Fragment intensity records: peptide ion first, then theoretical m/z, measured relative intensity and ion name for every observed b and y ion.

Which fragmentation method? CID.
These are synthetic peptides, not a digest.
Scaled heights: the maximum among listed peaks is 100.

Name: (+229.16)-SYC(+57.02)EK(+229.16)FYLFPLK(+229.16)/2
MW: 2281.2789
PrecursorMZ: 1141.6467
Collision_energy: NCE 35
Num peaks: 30
376.276 18 y1
489.360 4 y2
586.413 90 y3
637.336 2 b6++
640.296 4 b3
718.868 13 b7++
733.481 41 y4
757.481 12 y8++
769.339 8 b4
775.410 19 b8++
822.002 2 y9++
846.565 16 y5
848.944 19 b9++
897.470 6 b10++
902.018 6 y10++
954.013 10 b11++
983.549 13 y11++
1009.628 19 y6
1126.597 16 b5
1156.697 8 y7
1273.665 21 b6
1436.728 32 b7
1513.955 9 y8
1549.812 69 b8
1642.997 3 y9
1696.881 100 b9
1793.934 1 b10
1803.028 5 y10
1907.018 18 b11
1966.091 3 y11

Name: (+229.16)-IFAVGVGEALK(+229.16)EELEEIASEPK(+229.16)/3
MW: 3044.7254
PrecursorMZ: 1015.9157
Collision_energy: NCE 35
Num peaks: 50
343.254 22 b1
345.205 2 y4++
376.276 69 y1
380.724 1 y5++
437.266 3 y6++
473.328 100 y2
490.323 22 b2
561.360 34 b3
566.308 4 y8++
602.371 11 y3
622.850 3 y9++
660.428 24 b4
687.372 4 y10++
689.403 43 y4
717.450 24 b5
751.893 5 y11++
760.440 43 y5
772.484 23 b11++
816.518 33 b6
837.006 33 b12++
873.540 20 b7
901.527 53 b13++
930.522 49 y12++
958.069 39 b14++
987.064 62 y13++
1002.582 15 b8
1022.583 20 y14++
1073.619 15 b9
1087.104 53 y15++
1087.111 53 b16++
1115.615 20 y16++
1131.609 13 y8
1143.653 53 b17++
1165.149 12 y17++
1179.172 51 b18++
1186.703 23 b10
1193.660 52 y18++
1222.688 27 b19++
1243.194 17 y19++
1244.694 18 y9
1278.712 35 y20++
1287.209 48 b20++
1335.736 5 b21++
1352.246 26 y21++
1373.736 6 y10
1502.779 9 y11
1543.961 5 b11
1673.004 3 b12
1802.046 6 b13
1860.037 1 y12

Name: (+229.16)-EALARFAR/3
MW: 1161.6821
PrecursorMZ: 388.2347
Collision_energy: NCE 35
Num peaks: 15
175.119 30 y1
197.116 3 y3++
246.156 16 y2
275.166 6 y4++
310.685 8 y5++
359.213 40 b1
367.227 6 y6++
393.224 39 y3
402.746 77 y7++
430.250 100 b2
459.274 28 b6++
494.793 90 b7++
543.334 77 b3
614.371 27 b4
620.363 2 y5

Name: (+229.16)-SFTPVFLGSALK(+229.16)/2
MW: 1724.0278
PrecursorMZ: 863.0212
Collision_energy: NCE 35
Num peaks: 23
317.202 13 b1
376.276 29 y1
464.271 29 b2
489.360 15 y2
560.397 12 y3
565.318 72 b3
580.866 2 y9++
647.429 9 y4
662.371 4 b4
704.450 52 y5
761.440 27 b5
817.534 23 y6
908.508 26 b6
964.603 28 y7
1021.592 26 b7
1063.671 5 y8
1078.613 8 b8
1160.724 100 y9
1165.646 7 b9
1236.683 10 b10
1261.772 18 y10
1349.767 18 b11
1408.840 10 y11

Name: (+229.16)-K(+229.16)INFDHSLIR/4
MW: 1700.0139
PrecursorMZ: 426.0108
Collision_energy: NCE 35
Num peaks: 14
175.119 2 y1
288.203 6 y2
313.193 18 y5++
350.760 2 b2++
401.287 14 y3
405.241 35 b6+++
407.781 12 b3++
434.252 6 b7+++
481.315 8 b4++
488.319 33 y4
509.641 8 b9+++
538.829 100 b5++
607.358 8 b6++
625.378 4 y5

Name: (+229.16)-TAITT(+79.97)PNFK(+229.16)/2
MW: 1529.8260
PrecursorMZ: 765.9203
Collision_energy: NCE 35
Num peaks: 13
331.218 3 b1
376.276 5 y1
402.255 6 b2
515.339 13 b3
523.344 5 y2
616.387 5 b4
637.387 2 y3
734.440 100 y4
1008.496 2 b7
1016.502 3 y6
1129.586 2 y7
1155.565 2 b8
1200.623 1 y8

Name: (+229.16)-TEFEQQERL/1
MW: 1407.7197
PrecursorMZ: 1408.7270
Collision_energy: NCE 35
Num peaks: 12
460.260 11 b2
545.304 3 y4
607.329 12 b3
673.363 48 y5
736.371 31 b4
802.405 6 y6
864.430 30 b5
949.474 88 y7
992.489 46 b6
1078.516 6 y8
1121.531 100 b7
1277.632 65 b8

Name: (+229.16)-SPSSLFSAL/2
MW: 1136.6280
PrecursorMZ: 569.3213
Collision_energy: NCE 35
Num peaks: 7
203.139 17 y2
290.171 33 y3
437.239 33 y4
588.319 17 b4
701.403 50 b5
848.472 100 b6
935.504 50 b7

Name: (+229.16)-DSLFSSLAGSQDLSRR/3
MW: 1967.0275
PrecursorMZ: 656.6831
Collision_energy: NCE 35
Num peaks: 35
209.630 1 y3++
266.172 79 y4++
323.685 4 y5++
331.220 3 y2
345.197 16 b1
418.252 4 y3
431.230 5 y7++
432.229 10 b2
459.741 10 y8++
495.260 10 y9++
531.336 9 y4
545.313 40 b3
551.802 4 y10++
595.318 5 y11++
638.834 10 y12++
646.363 15 y5
692.382 23 b4
712.368 17 y13++
768.910 11 y14++
774.422 6 y6
779.414 13 b5
812.426 43 y15++
861.454 13 y7
866.446 33 b6
897.465 100 b15++
918.475 5 y8
979.530 20 b7
989.512 4 y9
1050.567 12 b8
1102.596 1 y10
1107.588 5 b9
1194.620 2 b10
1437.706 30 b12
1550.790 1 b13
1637.822 2 b14

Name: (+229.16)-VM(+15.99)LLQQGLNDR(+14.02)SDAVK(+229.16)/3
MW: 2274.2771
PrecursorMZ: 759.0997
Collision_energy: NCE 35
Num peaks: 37
273.694 3 y3++
329.239 19 b1
331.208 4 y4++
374.724 2 y5++
376.276 57 y1
459.782 86 y6++
475.344 14 y2
476.274 17 b2
517.296 9 y7++
546.381 97 y3
574.317 6 y8++
589.358 12 b3
630.859 5 y9++
659.370 22 y10++
661.408 18 y4
702.442 20 b4
723.399 18 y11++
748.440 29 y5
764.429 11 b11++
787.428 18 y12++
807.945 2 b12++
830.501 13 b5
843.970 37 y13++
865.459 100 b13++
900.977 31 b14++
918.557 15 y6
950.512 19 b15++
958.559 13 b6
974.030 31 y15++
1015.581 11 b7
1033.584 2 y7
1128.665 6 b8
1147.627 2 y8
1242.708 3 b9
1260.711 1 y9
1317.732 2 y10
1357.735 18 b10